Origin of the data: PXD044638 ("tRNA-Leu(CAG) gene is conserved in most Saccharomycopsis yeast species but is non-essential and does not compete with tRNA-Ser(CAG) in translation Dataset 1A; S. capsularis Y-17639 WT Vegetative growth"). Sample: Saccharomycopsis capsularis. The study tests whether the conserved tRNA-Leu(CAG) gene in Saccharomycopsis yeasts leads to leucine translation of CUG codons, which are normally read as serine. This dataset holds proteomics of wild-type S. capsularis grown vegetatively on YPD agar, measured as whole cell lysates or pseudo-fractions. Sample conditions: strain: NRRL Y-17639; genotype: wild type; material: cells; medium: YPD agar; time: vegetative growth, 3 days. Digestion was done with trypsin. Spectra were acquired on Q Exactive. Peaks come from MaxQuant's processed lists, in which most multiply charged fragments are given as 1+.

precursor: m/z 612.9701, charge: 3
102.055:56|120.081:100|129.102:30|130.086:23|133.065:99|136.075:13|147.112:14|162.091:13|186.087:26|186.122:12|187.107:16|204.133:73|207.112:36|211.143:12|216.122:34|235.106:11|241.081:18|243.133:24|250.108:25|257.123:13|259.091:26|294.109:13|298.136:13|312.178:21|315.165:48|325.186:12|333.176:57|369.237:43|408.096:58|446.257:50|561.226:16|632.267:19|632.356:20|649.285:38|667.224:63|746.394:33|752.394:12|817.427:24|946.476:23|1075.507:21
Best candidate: FSSAANALEEANSVIEGK
Match confidence: very strong, 99%
Chemical formula: C78H125N21O30; Monoisotopic mass: 1835.8901 Da; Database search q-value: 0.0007; Source protein: Nucleolar protein 58 (DASC09_049470, A0AAV5QSQ8); Neutral mass: 1835.888 Da
Fragment annotation: y_1 = 147.112, y_2 = 204.133, y_3 = 333.176, y_4 = 446.257, y_6 = 632.356, y_7 = 746.394, y_8 = 817.427, y_9 = 946.476, y_10 = 1075.507, b_2 = 235.106, b_7 = 649.285, y_1-H2O = 129.102, y_1-NH3 = 130.086, y_2-H2O = 186.122, y_2-NH3 = 187.107, y_3-H2O = 315.165, b_6-NH3 = 561.226, b_7-NH3 = 632.267, a_2 = 207.112, int(AN) = 186.087, int(EE-H2O) = 241.081, int(LE) = 243.133, int(AAN) = 257.123, int(EE) = 259.091, imm E = 102.055, imm F = 120.081